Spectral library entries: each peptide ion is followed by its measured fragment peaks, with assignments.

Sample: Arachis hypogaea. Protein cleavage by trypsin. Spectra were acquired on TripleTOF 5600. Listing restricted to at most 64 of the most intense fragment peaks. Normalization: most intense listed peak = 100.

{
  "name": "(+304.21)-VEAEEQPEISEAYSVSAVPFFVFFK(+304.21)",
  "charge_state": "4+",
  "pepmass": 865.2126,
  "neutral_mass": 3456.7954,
  "ms2": [[990.513,100,"b6"],[227.106,49],[451.319,43,"y1"],[598.393,42,"y2"],[733.400,41,"b4"],[404.283,40,"b1"],[533.322,40,"b2"],[1235.726,38,"y7"],[745.467,34,"y3"],[862.462,33],[245.129,32,"int(PF)"],[217.137,28],[991.493,24],[733.428,23],[862.432,21,"b5"],[201.183,21],[219.195,20],[392.206,20],[136.078,19,"Y immonium"],[340.189,19,"int(PEI)"],[710.392,18],[604.373,17],[604.352,15,"b3"],[199.109,15],[1216.590,15,"b8"],[409.216,14],[491.273,13],[392.190,13],[305.212,13,"tag ion"],[159.095,12],[809.484,12],[288.124,11],[597.314,11],[143.104,10],[745.435,10],[809.447,10],[1236.706,10],[327.171,10],[217.085,9],[141.100,9],[879.494,9],[1485.772,8],[256.132,8],[259.095,8,"int(EE)"],[1235.772,8],[427.225,8],[1216.641,8],[491.254,8],[1217.621,7],[962.500,7],[463.269,7],[102.057,7],[991.593,7,"y5"],[844.523,7,"y4"],[1235.671,7],[844.547,7],[258.147,6,"int(VSA)"],[203.188,6],[247.146,6,"int(FV)"],[147.110,6],[255.090,6],[844.506,6],[159.078,6,"int(SA)"],[183.150,6]]
}
Confidence in the match: 99%

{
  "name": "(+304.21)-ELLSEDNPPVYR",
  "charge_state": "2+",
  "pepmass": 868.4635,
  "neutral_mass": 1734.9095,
  "ms2": [[1735.953,100],[745.402,30,"y6"],[434.248,27],[201.184,21],[1431.685,18],[1431.743,17],[451.321,15],[631.358,14,"y5"],[219.190,14],[991.516,14,"b6"],[175.119,13,"y1"],[434.266,13],[1077.533,13],[1303.694,12],[547.340,12,"b2"],[631.336,11],[305.212,11,"tag ion"],[1717.895,10],[1189.593,10,"y10"],[269.086,10],[519.318,8],[503.347,8],[991.539,8],[755.400,8],[660.436,8],[863.505,8],[816.456,7],[1433.741,7],[728.382,7,"y6-NH3"],[1396.671,7],[143.102,7],[548.366,7],[2601.679,7],[203.187,7],[141.095,7],[404.276,7],[860.428,7,"y7"],[859.499,6],[965.553,6],[705.410,6],[989.482,6,"y8"],[803.492,6],[631.380,6],[660.413,6],[1106.576,6],[340.131,6],[147.110,6],[149.114,6],[1189.558,6],[255.086,5],[406.258,5,"a1"],[1105.649,5],[1189.620,5],[145.109,5],[163.103,5],[221.198,5],[1076.467,5],[205.193,5],[1432.657,5],[590.333,5],[429.245,5],[747.388,5],[632.416,5],[1076.504,5,"y9"]]
}
Confidence in the match: 99%

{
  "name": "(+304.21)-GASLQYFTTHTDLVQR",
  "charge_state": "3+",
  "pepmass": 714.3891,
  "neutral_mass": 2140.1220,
  "ms2": [[2141.124,100,"precursor"],[201.183,92],[662.377,71],[136.075,70,"Y immonium"],[219.192,56],[2852.407,52],[761.445,52,"b5"],[662.347,51],[305.211,47,"tag ion"],[175.119,43,"y1"],[761.471,42],[502.290,42,"b3-H2O"],[451.322,40],[1070.565,37,"y9"],[520.302,36,"b3"],[868.466,36,"y7"],[987.517,36],[565.360,35],[110.071,34,"H immonium"],[433.269,34,"b2"],[731.392,34,"y6"],[515.332,33,"y4"],[886.506,31],[630.365,27,"y5"],[203.183,27],[143.106,25],[326.174,25],[924.479,24],[451.304,23],[548.376,23],[1426.779,22],[147.107,22],[633.375,22],[914.477,22],[1138.670,22],[803.458,21],[452.287,21],[596.337,21],[404.280,20],[904.528,20],[615.376,19,"b4-H2O"],[163.104,19],[633.396,19,"b4"],[547.340,19],[1380.681,19,"y11"],[221.192,19],[1138.627,19],[1217.636,19,"y10"],[834.442,18],[159.090,18],[812.902,17],[197.131,17],[450.319,17],[804.428,17],[520.320,17],[613.394,17],[1525.716,17],[933.484,17],[635.383,17],[1146.693,17],[253.084,16],[804.390,16],[613.371,16],[1041.599,16]]
}
Confidence in the match: 90%